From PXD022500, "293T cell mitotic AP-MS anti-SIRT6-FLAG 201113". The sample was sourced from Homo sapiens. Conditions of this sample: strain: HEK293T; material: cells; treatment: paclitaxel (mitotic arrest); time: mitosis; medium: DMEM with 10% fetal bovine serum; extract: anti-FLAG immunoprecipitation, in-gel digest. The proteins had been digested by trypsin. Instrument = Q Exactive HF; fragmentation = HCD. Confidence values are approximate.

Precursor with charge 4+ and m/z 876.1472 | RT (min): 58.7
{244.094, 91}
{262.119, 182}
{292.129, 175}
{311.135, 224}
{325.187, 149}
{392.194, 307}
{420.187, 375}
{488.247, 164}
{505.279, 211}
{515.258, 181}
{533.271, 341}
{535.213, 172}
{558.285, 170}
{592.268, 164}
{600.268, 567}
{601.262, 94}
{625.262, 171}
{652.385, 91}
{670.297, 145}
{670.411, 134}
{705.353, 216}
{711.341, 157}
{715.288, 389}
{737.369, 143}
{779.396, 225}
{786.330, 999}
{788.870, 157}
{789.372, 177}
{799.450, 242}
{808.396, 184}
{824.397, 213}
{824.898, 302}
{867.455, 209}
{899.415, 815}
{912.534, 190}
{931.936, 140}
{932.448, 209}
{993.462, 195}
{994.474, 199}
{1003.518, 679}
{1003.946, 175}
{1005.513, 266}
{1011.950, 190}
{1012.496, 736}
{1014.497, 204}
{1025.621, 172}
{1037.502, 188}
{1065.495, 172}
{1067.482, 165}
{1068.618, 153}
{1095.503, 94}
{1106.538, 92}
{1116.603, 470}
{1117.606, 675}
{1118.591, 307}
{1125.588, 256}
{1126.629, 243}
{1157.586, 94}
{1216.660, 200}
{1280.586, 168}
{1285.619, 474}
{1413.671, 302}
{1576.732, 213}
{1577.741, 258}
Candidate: AGAGYILEDFNEAQC[+57.0215]NTAYQC[+57.0215]LLIADQHC[+57.0215]R 99%
PTMs: carbamidomethylation on C15, carbamidomethylation on C21 and carbamidomethylation on C29; Formula: C148H225N43O50S3; Calculated monoisotopic mass: 3500.5548 Da; Precursor error: +1.4 ppm; Explained intensity: 51%; Bonds covered: 16 of 29; Protein match: TP53-binding protein 1 (TP53BP1, Q12888); Protein positions: 1782-1811; Species: Homo sapiens; Precursor neutral mass: 3500.560 Da
Peak assignments: y6 (786.330), y7 (899.415), y8 (1012.496), y4 (600.268), y10 (1285.619), y5 (715.288), b5 (420.187), b6 (533.271), a5 (392.194), y13^2+ 13C (824.898), y11 (1413.671), y12 13C (1577.741), y9 (1125.588), y13^2+ (824.397), y12 (1576.732), a6 (505.279), y16^2+ (1011.950), b10 (1037.502), int(FN) (262.119), b6-H2O (515.258), y12^2+ 13C (789.372), int(YQ) (292.129), b12 (1280.586), y12^2+ (788.870), y15^2+ (931.936), int(NE) (244.094)